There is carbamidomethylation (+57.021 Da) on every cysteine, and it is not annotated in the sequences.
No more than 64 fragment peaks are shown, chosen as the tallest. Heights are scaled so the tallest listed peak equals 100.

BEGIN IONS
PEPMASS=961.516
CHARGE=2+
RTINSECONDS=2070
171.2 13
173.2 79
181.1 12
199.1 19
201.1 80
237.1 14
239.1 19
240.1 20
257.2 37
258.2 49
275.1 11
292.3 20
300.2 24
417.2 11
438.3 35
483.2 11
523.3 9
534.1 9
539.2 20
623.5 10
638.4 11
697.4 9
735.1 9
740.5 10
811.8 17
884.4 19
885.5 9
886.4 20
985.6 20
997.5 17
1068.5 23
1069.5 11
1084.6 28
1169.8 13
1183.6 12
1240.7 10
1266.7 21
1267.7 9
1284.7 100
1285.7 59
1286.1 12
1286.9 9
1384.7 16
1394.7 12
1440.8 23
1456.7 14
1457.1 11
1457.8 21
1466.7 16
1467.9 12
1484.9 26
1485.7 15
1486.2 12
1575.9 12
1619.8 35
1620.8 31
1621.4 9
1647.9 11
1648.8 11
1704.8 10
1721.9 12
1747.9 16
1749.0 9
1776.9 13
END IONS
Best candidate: TVVVEAERLATDVTYQK, confident, 99%
Modified residues: none
Chemical formula: C84H140N22O29
Calculated mass: 1921.0157 Da
Cleavages seen: 10 of 16
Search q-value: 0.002
From protein: Small ribosomal subunit protein uS17c (CHLRE_02g118950v5, A8JGS2)
Species: Chlamydomonas reinhardtii
Order taken from the database: T1-V2, V4-E5, A6-R8, T11-D12, Q16-K17
Fragment annotation:
b12 1284.7
b2 201.1
a2 173.2
b12+i 1285.7
y2-17 258.2
y2-18 257.2
a15 1619.8
y3 438.3
b14 1484.9
b3 300.2
b10 1068.5
b12-18 1266.7
y4 539.2
b8 884.4
y14(2+) 811.8
b9 997.5
a16 1747.9
b14+i 1485.7
y15 1721.9
y12 1394.7
b10+i 1069.5
b15 1647.9
b15+i 1648.8
y2 275.1
y5 638.4
y15-17 1704.8
b8+i 885.5

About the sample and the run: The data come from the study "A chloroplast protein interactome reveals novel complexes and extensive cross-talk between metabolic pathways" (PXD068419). Species: Chlamydomonas reinhardtii. Experimental condition: material: cells; genotype: expressing Venus-3xFLAG-tagged chloroplast protein; treatment: anti-FLAG affinity purification; medium: TP medium, air bubbling, 150 umol photons m-2 s-1 light; extract: FLAG pull-down eluate, in-gel tryptic digest. Enzyme: trypsin. Instrument: Orbitrap Fusion Lumos. Fragment tolerance: 0.5 m/z.